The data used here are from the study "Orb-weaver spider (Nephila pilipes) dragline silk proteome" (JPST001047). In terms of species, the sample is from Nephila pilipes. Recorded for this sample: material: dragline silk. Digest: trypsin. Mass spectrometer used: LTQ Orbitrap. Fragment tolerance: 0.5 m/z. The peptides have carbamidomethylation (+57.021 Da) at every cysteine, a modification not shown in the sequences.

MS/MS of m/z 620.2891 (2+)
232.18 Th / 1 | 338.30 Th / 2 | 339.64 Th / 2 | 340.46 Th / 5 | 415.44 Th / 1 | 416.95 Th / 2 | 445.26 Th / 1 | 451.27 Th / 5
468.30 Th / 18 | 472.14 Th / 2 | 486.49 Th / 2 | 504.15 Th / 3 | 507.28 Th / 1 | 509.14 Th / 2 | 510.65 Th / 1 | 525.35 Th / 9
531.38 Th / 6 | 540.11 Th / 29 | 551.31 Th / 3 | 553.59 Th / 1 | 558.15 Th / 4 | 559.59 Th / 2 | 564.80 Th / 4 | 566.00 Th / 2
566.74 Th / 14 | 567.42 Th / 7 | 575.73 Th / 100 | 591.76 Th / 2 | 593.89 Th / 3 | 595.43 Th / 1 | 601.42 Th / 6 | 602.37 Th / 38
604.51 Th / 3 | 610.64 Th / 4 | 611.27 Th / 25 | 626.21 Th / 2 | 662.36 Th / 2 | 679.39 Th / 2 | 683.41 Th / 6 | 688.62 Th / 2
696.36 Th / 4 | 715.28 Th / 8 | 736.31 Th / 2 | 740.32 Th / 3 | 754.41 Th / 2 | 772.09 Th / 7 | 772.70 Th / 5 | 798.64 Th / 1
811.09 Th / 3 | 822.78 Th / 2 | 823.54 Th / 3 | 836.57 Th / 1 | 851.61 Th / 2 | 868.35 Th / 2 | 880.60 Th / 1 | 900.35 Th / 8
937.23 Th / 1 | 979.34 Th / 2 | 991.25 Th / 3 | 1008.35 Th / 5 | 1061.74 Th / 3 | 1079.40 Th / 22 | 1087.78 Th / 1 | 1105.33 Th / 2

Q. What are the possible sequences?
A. GPGQQGPGGSGGAAAA
Est. probability: 99%

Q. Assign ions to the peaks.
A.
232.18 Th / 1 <none> | 338.30 Th / 2 <none> | 339.64 Th / 2 <none> | 340.46 Th / 5 <none> | 415.44 Th / 1 <none> | 416.95 Th / 2 <none> | 445.26 Th / 1 <none> | 451.27 Th / 5 <b5-NH3>
468.30 Th / 18 <b5> | 472.14 Th / 2 <none> | 486.49 Th / 2 <none> | 504.15 Th / 3 <y7> | 507.28 Th / 1 <none> | 509.14 Th / 2 <none> | 510.65 Th / 1 <none> | 525.35 Th / 9 <b6>
531.38 Th / 6 <none> | 540.11 Th / 29 <none> | 551.31 Th / 3 <none> | 553.59 Th / 1 <none> | 558.15 Th / 4 <none> | 559.59 Th / 2 <none> | 564.80 Th / 4 <none> | 566.00 Th / 2 <none>
566.74 Th / 14 <none> | 567.42 Th / 7 <none> | 575.73 Th / 100 <none> | 591.76 Th / 2 <none> | 593.89 Th / 3 <none> | 595.43 Th / 1 <none> | 601.42 Th / 6 <none> | 602.37 Th / 38 <none>
604.51 Th / 3 <none> | 610.64 Th / 4 <none> | 611.27 Th / 25 <precursor-H2O(2+)> | 626.21 Th / 2 <none> | 662.36 Th / 2 <b8-NH3> | 679.39 Th / 2 <none> | 683.41 Th / 6 <none> | 688.62 Th / 2 <none>
696.36 Th / 4 <none> | 715.28 Th / 8 <y10> | 736.31 Th / 2 <b9> | 740.32 Th / 3 <none> | 754.41 Th / 2 <y11-H2O> | 772.09 Th / 7 <none> | 772.70 Th / 5 <none> | 798.64 Th / 1 <none>
811.09 Th / 3 <none> | 822.78 Th / 2 <none> | 823.54 Th / 3 <none> | 836.57 Th / 1 <none> | 851.61 Th / 2 <none> | 868.35 Th / 2 <none> | 880.60 Th / 1 <none> | 900.35 Th / 8 <y12>
937.23 Th / 1 <none> | 979.34 Th / 2 <none> | 991.25 Th / 3 <b13-NH3> | 1008.35 Th / 5 <b13> | 1061.74 Th / 3 <none> | 1079.40 Th / 22 <b14> | 1087.78 Th / 1 <none> | 1105.33 Th / 2 <none>

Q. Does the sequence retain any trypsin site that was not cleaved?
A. No.

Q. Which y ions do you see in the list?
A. y7, y10 and y12.

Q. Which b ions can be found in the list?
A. b5, b6, b9, b13 and b14.